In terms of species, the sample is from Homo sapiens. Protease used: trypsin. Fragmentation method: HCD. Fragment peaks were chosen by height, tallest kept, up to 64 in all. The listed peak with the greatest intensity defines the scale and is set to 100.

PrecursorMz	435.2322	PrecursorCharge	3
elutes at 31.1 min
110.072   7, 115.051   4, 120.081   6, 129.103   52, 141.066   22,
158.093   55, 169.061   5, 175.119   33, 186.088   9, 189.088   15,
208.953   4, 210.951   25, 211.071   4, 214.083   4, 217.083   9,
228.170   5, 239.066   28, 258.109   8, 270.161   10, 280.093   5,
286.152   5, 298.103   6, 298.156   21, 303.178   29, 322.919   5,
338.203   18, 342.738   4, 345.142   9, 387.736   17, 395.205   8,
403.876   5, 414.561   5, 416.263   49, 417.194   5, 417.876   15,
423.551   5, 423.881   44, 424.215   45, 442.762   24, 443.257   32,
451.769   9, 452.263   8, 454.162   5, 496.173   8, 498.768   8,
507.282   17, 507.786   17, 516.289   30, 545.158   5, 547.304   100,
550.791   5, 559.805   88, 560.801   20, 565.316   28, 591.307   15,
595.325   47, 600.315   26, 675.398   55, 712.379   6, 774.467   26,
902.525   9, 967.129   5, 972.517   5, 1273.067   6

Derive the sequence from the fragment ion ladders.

For the precursor at m/z 435.2322 in charge state 3+, the neutral mass is 1302.675 Da.

We read the y series from the C-terminus, starting from water plus a proton (19.018):
y1 175.119: +156.101 = R
y2 303.178: +128.059 = Q
y3 416.263: +113.085 = L/I
y4 547.304: +131.041 = M
y5 675.398: +128.094 = K
y6 774.467: +99.069 = V
y7 902.525: +128.058 = Q
Mass difference, last y ion to MH+: 401.16 = an unresolved gap

What the steps support is {401.16}QVKMLQR; they leave the rest open. L stands for leucine or isoleucine, which have the same mass.

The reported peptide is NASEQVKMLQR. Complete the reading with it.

The gap of 401.16 is NASE, calculated 401.155.
Its calculated mass is 1302.671 Da, and the precursor gives 1302.675.

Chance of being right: 99%
Peak annotations:
y_1+ +R	175.119
y_2+ +Q	303.178
y_3+ +L	416.263
y_4+ +M	547.304
y_5+ +K	675.398
y_5++	338.203
y_6+ +V	774.467
y_6++	387.736
y_7+ +Q	902.525
y_7++	451.769
y_8++ +E	516.289
y_9++ +S	559.805
y_10++ +A	595.325
b_2+ +NA	186.088
y_2-NH3+	286.152
y_7-NH3++	443.257
y_8-H2O++	507.282
b_2-NH3+	169.061
a_2+	158.093
SE-CO internal	189.088
SE internal	217.083
VK internal	228.170
EQ internal	258.109
SEQ internal	345.142
y_8-H2O++ isotope	507.786